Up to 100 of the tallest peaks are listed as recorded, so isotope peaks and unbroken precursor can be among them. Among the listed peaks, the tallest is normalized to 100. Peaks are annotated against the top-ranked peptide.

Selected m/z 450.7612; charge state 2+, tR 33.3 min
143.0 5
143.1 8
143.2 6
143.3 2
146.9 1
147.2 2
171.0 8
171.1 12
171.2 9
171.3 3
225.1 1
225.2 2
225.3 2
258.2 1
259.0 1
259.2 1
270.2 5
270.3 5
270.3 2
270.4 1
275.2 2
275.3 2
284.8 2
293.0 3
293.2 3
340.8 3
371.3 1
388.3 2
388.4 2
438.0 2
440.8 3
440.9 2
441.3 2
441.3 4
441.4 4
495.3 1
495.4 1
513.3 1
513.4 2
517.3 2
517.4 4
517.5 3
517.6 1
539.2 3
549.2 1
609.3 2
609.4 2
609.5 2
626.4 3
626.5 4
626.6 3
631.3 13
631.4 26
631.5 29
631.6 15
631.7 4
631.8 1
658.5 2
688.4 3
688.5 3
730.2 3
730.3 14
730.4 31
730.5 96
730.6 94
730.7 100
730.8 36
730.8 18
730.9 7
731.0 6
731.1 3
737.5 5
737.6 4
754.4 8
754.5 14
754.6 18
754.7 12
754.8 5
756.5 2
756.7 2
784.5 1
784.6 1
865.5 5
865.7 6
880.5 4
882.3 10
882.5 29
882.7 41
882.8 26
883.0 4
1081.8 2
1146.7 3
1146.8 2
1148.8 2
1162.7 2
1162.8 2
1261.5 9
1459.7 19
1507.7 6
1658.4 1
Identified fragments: y(1) +K at 147.2, y(2) +Q at 275.2, y(3) +I at 388.3, y(4) +E at 517.4, y(5) +N at 631.5, y(6) +V at 730.7, b(2) +AV at 171.1, b(3) +V at 270.2, b(5) +NE at 513.3, b(6) +I at 626.5, b(7) +Q at 754.6, b(6)-NH3 at 609.4, b(7)-NH3 at 737.5, a(2) at 143.1
First choice: AVVNEIQK
Estimated probability: 90%
Calculated mass: 899.5076 Da | Share of listed intensity explained: 21% | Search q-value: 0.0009 | Measured neutral mass: 899.508 Da | Order taken from the database: A1-V2

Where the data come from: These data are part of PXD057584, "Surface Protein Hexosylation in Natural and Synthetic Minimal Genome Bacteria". The study covers Mycoplasmoides genitalium G37 and Mycoplasma mycoides subsp. capri str. GM12. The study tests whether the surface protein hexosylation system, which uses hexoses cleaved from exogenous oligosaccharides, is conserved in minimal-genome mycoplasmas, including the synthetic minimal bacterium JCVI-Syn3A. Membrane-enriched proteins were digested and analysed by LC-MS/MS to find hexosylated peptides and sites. Sample details: strain: JCVI-Syn3A; material: membrane-enriched cell fraction; genotype: synthetic minimal genome; medium: SP4 medium with 3 mg/mL maltose; time: stationary phase; extract: trypsin/Lys-C digest, C18 cleanup. Peptides were produced with trypsin as the protease. The peptides were measured on LTQ Orbitrap Velos Pro. The fragment scans are low resolution (about ±0.5 m/z).